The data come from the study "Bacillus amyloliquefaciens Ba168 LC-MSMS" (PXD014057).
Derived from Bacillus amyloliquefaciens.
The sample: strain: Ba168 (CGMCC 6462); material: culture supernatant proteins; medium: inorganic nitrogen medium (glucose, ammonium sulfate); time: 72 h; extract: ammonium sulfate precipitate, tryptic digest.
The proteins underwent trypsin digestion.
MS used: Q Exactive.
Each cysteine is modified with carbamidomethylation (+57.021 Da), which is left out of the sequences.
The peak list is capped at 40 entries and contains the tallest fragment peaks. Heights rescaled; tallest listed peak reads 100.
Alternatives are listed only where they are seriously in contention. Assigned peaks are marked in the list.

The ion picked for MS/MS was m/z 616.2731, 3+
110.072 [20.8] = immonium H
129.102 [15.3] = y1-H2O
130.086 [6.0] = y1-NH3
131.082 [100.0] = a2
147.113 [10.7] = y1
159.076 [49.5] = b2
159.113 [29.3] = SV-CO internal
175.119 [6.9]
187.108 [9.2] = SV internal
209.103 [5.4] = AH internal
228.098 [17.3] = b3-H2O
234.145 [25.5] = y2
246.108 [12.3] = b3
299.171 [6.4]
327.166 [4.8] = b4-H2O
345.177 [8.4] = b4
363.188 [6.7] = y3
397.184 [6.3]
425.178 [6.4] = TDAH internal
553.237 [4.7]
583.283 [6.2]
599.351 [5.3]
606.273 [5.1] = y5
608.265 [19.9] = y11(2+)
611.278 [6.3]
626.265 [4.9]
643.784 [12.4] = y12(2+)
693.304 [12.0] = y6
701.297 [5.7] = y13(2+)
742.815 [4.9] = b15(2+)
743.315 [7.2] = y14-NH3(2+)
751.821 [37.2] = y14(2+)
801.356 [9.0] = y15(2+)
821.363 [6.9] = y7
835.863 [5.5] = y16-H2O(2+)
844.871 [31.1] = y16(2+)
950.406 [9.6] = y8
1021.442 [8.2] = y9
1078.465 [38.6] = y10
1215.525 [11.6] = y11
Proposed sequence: SASVTDAHGAEQSNEESK [0.99]
Molecular formula: C72H115N23O34; Calculated mass: 1845.7977 Da; Error: -0.1 ppm; Cleavages seen: 15 of 17; Precursor neutral mass: 1845.797 Da; Order taken from the database: S1-A2, N14-E15